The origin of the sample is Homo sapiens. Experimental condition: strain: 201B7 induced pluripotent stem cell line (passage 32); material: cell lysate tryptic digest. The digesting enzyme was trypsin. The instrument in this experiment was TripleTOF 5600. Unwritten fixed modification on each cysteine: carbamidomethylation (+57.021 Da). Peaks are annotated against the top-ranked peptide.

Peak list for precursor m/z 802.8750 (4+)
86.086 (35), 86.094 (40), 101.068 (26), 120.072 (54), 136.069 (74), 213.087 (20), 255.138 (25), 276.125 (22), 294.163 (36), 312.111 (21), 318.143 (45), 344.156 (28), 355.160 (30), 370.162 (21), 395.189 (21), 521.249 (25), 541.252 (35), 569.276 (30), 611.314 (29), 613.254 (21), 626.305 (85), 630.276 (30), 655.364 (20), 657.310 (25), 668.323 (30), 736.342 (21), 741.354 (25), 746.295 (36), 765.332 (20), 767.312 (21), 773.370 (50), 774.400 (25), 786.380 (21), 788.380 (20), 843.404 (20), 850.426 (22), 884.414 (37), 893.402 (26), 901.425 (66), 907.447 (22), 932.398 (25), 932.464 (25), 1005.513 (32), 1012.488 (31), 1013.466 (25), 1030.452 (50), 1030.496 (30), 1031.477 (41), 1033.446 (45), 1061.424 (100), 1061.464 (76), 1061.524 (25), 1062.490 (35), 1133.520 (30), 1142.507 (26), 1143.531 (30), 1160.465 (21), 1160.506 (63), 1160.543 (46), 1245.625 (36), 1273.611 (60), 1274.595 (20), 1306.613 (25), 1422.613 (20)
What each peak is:
- 569.276: y5
- 626.305: y6 +G
- 773.370: y7 +F
- 901.425: y8 +Q
- 1030.452: y9 +E
- 1306.613: y11 +YL
- 932.398: b8
- 1061.424: b9 +E
- 1160.506: b10 +V
- 1273.611: b11 +L
- 1033.446: b19^2+
- 884.414: y8-NH3
- 746.295: b6-H2O
- 1142.507: b10-H2O
- 736.342: b14-NH3^2+
- 86.094: imm. L/I
- 101.068: imm. Q
Proposed sequence: EESFRDPAEVLGTGAEVDYLEQFGTSSFK
ID confidence: high, 90%
Chemical formula: C142H210N34O51 | Calculated monoisotopic mass: 3207.4884 Da | Protein match: Transforming acidic coiled-coil-containing protein 3 (TACC3, Q9Y6A5) | Position in protein: 522-550 | Protein's organism: Homo sapiens